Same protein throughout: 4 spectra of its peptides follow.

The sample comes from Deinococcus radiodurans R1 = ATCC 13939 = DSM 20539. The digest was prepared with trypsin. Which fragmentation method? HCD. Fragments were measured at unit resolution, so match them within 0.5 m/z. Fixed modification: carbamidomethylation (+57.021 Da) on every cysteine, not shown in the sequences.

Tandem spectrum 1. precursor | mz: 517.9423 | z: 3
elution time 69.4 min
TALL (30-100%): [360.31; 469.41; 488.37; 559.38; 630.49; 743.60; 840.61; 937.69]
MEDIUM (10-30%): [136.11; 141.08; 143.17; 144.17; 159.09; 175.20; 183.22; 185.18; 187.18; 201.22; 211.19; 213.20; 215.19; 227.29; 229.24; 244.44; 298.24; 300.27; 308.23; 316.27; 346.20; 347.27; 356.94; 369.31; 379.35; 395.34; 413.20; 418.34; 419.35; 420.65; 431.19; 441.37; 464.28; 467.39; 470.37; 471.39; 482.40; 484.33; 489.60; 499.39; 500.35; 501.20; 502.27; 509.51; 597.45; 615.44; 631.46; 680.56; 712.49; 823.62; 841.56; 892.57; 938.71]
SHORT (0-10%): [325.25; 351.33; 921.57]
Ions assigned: 175.20 y1; 360.31 y3; 488.37 y4; 559.38 y5; 630.49 y6; 743.60 y7; 840.61 y8; 937.69 y9; 469.41 y9++; 187.18 b2; 300.27 b3; 502.27 b5; 615.44 b6; 712.49 b7; 356.94 b7++; 369.31 b4-H2O; 484.33 b5-H2O; 680.56 b14-H2O++; 631.46 y6 isotope; 841.56 y8 isotope; 938.71 y9 isotope
Best hit: ADLSDLPPIAAQGQR 99%

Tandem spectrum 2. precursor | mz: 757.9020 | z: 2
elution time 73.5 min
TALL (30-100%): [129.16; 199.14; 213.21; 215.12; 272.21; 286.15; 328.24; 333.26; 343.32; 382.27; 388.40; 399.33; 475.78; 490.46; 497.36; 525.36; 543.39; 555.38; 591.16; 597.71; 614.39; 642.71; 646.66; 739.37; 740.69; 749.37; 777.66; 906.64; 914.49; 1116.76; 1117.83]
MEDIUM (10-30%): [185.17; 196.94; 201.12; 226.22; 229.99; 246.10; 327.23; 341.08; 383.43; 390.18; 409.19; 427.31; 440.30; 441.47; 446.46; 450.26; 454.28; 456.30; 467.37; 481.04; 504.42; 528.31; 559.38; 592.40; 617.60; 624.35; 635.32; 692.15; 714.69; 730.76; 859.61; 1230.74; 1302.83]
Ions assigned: 333.26 y3; 446.46 y4; 543.39 y5; 614.39 y6; 777.66 y7; 906.64 y8; 1116.76 y10; 1230.74 y11; 399.33 b4; 382.27 b4-NH3; 129.16 a2; 749.37 prec-H2O++; 1117.83 y10 isotope
Best hit: VGQNPLEYAPLSAR 99%

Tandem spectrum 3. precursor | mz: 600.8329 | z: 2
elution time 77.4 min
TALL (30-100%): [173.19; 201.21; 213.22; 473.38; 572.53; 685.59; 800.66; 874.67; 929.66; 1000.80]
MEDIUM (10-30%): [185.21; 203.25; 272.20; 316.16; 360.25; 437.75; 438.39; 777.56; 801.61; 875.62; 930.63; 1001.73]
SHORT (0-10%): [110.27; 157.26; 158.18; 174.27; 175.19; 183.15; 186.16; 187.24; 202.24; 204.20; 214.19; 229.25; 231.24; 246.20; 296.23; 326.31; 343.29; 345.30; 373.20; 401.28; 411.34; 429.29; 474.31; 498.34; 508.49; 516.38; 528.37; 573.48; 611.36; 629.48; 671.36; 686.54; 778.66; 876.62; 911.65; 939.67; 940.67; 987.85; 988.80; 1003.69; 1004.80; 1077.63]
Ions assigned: 175.19 y1; 246.20 y2; 360.25 y3; 473.38 y4; 572.53 y5; 685.59 y6; 800.66 y7; 929.66 y8; 1000.80 y9; 201.21 b2; 272.20 b3; 401.28 b4; 516.38 b5; 629.48 b6; 157.26 y1-H2O; 158.18 y1-NH3; 229.25 y2-NH3; 911.65 y8-H2O; 183.15 b2-H2O; 498.34 b5-H2O; 611.36 b6-H2O; 173.19 a2; 373.20 a4; 474.31 y4 isotope; 573.48 y5 isotope; 686.54 y6 isotope; 801.61 y7 isotope; 930.63 y8 isotope; 1001.73 y9 isotope
Best hit: SLAEDLVLNAR 99%

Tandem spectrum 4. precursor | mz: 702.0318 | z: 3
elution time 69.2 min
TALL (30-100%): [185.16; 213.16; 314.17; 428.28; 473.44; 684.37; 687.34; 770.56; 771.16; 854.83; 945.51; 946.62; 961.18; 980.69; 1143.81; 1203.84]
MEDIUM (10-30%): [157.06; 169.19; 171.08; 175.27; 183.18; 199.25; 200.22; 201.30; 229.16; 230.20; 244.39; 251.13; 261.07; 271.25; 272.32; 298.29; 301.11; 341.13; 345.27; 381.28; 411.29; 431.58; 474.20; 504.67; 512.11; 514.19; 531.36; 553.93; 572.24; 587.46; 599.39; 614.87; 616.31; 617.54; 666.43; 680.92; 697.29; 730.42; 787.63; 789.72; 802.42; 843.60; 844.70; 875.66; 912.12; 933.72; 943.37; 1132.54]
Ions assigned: 175.27 y1; 616.31 y6; 730.42 y7; 843.60 y8; 980.69 y9; 1143.81 y10; 572.24 y10++; 770.56 y14++; 514.19 y14+++; 854.83 y16++; 912.12 y17++; 185.16 b2; 599.39 y6-NH3; 553.93 b11-H2O++
Best hit: LAPDPAPEAVYHLNGEAAIR 99%

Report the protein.
Transcription regulator TrmB N-terminal domain-containing protein (DR_0005, Q9RYE4).

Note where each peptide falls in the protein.
VGQNPLEYAPLSAR (61-74), LAPDPAPEAVYHLNGEAAIR (98-117), SLAEDLVLNAR (118-128), ADLSDLPPIAAQGQR (156-170).

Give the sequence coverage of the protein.
Covered residues: 60/225 (27%).